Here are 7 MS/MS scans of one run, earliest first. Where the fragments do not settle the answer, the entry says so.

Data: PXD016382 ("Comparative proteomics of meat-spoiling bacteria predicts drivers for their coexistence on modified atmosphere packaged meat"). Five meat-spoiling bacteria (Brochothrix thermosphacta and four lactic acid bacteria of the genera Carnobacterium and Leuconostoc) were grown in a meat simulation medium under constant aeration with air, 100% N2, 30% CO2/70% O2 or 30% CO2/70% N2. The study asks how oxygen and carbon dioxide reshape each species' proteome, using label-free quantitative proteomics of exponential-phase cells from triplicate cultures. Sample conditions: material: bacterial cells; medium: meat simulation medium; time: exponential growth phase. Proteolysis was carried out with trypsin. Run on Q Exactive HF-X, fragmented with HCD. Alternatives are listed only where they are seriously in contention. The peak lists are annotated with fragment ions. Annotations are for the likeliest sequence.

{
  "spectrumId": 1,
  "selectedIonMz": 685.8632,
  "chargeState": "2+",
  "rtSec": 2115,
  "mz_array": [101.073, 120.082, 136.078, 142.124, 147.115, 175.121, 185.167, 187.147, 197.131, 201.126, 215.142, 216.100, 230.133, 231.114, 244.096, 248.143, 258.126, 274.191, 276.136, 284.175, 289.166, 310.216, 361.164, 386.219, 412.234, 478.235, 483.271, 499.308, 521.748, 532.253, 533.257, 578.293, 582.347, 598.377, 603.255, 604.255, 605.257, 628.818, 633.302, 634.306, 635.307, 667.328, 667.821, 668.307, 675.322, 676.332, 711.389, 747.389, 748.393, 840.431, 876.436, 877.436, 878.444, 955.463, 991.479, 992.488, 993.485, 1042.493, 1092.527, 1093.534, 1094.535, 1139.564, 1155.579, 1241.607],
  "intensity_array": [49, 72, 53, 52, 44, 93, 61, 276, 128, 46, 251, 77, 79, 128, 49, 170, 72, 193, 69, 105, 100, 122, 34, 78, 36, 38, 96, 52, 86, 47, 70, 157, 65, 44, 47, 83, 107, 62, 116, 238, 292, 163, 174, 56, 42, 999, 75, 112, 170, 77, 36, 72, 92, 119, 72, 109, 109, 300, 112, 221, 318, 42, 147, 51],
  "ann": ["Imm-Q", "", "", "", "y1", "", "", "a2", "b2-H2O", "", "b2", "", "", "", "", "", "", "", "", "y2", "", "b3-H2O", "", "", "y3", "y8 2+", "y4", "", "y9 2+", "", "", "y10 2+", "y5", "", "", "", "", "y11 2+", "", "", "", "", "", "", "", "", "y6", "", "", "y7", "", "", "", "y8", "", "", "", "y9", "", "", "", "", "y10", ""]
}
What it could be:
- LTLSDEEVAQHK with an M+1 precursor 99%
Residues the ladder does not order: none

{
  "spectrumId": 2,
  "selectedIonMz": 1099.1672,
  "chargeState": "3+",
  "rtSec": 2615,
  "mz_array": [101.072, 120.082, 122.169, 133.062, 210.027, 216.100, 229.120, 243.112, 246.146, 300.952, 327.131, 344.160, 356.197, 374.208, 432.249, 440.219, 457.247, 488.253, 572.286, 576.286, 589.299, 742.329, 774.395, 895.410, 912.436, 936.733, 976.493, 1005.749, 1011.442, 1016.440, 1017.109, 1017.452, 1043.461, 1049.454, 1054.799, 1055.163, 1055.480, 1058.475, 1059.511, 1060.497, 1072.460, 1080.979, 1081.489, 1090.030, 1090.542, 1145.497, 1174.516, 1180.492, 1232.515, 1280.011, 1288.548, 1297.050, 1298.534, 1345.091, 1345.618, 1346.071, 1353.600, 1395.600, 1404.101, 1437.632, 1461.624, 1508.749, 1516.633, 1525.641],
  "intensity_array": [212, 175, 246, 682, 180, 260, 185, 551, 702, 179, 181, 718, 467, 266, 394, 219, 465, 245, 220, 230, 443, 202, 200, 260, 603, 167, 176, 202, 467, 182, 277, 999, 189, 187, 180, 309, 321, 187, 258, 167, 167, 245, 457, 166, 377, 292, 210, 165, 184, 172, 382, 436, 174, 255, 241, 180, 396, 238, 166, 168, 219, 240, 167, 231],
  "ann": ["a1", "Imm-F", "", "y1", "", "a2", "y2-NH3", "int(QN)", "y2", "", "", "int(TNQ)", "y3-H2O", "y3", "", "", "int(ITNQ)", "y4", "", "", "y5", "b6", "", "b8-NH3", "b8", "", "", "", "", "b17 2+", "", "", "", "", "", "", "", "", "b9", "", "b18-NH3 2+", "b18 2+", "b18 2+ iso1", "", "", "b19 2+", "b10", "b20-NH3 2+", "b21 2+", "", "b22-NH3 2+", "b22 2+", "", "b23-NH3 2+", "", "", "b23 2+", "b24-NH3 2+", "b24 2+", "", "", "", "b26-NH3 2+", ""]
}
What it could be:
- QDRNNNGIFDEDENKQNEESSEITNQLN with an M+1 precursor 98%
Residues the ladder does not order: Q1-N6, G7-I8, E11-N17

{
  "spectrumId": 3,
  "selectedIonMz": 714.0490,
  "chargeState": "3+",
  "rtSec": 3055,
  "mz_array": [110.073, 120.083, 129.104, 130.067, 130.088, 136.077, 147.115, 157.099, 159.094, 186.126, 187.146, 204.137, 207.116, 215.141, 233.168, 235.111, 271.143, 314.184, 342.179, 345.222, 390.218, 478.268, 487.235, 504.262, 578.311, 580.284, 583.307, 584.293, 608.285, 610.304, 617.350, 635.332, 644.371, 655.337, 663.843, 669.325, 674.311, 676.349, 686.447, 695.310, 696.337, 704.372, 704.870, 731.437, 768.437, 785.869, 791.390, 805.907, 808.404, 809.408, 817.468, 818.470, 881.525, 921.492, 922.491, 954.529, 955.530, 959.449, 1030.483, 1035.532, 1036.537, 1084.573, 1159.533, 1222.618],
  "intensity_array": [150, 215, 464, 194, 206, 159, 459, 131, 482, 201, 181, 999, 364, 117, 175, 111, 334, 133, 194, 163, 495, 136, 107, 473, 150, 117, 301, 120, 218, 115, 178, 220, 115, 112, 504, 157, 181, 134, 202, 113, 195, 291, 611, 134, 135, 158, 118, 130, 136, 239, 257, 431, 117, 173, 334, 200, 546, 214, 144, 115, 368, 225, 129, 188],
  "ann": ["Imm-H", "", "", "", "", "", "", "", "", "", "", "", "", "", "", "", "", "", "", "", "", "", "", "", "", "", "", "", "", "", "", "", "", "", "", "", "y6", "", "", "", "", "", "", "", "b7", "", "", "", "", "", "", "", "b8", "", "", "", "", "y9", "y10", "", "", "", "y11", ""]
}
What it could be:
- LPQTVQTLVEAGDLSM[Oxidation]GHAR with an M+1 precursor 75%

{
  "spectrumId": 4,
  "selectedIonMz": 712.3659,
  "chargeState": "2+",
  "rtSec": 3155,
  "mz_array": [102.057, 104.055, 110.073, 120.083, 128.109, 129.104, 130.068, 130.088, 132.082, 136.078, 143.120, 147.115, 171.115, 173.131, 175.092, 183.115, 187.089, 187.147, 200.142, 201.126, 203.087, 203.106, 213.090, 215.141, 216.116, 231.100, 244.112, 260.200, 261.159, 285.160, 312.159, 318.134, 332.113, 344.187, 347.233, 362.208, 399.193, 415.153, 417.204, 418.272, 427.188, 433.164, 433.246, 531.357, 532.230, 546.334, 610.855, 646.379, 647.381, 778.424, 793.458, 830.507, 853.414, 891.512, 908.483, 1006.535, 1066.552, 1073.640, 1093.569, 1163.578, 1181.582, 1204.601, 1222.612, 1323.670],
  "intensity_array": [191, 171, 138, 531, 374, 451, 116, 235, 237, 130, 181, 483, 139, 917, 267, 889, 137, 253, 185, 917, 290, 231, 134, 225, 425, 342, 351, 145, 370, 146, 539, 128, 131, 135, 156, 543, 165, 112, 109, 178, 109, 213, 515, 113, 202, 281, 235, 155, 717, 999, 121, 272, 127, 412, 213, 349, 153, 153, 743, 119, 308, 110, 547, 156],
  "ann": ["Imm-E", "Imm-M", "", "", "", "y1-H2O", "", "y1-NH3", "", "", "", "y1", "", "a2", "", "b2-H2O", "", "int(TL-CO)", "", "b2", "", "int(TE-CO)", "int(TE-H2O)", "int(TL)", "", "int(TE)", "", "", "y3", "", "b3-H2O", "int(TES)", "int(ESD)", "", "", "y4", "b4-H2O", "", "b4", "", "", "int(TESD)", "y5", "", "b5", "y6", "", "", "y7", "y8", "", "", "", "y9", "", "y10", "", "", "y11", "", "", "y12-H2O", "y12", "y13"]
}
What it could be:
- VTESDIMTLATGGK with an M+1 precursor 90%
Residues the ladder does not order: none

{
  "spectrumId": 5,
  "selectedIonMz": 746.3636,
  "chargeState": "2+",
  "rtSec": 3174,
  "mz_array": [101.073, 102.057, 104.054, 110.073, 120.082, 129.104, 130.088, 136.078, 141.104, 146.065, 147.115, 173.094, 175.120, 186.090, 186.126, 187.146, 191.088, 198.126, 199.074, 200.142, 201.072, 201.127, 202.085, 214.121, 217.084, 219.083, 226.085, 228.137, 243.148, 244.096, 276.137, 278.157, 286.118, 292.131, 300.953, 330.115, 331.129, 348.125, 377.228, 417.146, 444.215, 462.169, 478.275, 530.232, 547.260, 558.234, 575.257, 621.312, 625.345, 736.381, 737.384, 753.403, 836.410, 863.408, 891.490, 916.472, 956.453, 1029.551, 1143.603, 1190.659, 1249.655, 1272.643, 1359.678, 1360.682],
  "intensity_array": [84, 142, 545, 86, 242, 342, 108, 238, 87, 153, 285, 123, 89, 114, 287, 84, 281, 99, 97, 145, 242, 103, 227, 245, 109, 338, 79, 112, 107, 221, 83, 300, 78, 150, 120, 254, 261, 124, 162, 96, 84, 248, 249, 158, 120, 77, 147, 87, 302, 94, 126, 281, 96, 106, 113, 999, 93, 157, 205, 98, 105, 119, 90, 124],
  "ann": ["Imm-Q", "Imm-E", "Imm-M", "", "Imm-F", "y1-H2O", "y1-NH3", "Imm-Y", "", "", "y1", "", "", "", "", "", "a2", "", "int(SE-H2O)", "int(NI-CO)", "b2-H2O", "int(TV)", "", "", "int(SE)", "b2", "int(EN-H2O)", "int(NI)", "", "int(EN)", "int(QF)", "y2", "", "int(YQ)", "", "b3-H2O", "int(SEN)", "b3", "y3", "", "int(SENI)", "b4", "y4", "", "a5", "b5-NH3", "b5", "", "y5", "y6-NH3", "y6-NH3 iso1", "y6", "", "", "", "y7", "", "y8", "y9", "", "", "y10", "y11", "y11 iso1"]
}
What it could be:
- MSENIYQFTVMK with an M+1 precursor 99%
Residues the ladder does not order: none

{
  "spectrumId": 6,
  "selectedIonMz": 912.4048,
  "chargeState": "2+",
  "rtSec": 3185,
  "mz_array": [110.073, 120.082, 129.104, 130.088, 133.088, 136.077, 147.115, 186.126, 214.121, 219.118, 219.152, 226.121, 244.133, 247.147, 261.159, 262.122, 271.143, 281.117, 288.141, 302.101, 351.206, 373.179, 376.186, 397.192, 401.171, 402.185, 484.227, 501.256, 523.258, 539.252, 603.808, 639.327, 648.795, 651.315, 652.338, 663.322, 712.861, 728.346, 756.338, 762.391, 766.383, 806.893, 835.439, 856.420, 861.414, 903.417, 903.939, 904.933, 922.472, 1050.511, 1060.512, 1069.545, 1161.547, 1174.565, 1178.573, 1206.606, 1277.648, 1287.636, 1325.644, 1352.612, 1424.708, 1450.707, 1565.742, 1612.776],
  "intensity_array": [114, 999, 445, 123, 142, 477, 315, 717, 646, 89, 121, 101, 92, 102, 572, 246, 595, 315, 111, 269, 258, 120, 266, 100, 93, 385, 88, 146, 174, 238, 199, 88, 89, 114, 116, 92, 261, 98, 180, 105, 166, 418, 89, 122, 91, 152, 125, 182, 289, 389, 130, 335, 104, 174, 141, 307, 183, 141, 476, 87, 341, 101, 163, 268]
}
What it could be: no confident match

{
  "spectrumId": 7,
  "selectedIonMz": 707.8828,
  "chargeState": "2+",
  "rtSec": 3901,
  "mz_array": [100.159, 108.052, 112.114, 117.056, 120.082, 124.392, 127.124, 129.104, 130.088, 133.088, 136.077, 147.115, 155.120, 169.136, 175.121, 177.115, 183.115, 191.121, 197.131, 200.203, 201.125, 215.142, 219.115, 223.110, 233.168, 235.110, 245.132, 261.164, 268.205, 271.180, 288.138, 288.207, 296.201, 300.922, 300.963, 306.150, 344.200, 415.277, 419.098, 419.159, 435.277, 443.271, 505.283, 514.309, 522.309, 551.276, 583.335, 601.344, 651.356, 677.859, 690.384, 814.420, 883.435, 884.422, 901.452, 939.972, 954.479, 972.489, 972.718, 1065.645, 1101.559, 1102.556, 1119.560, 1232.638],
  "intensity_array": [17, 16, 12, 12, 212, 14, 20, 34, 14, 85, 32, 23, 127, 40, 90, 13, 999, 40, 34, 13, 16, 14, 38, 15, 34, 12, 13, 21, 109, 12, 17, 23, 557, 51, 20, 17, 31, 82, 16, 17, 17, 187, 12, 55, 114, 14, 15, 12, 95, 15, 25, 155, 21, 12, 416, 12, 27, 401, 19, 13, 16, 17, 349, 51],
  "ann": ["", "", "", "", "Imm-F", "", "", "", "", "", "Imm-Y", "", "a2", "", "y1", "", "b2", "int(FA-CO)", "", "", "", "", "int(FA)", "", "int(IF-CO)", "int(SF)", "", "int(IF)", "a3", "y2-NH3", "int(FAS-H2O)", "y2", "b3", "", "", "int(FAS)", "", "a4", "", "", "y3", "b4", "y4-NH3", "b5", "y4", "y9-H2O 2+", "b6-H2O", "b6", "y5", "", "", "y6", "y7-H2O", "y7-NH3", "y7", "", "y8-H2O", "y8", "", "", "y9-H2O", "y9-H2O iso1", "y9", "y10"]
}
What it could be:
- [Delta:H(2)C(2)]-VGIFASYESFLR 90%
Mass error: +15.4 ppm; Residues the ladder does not order: V1-G2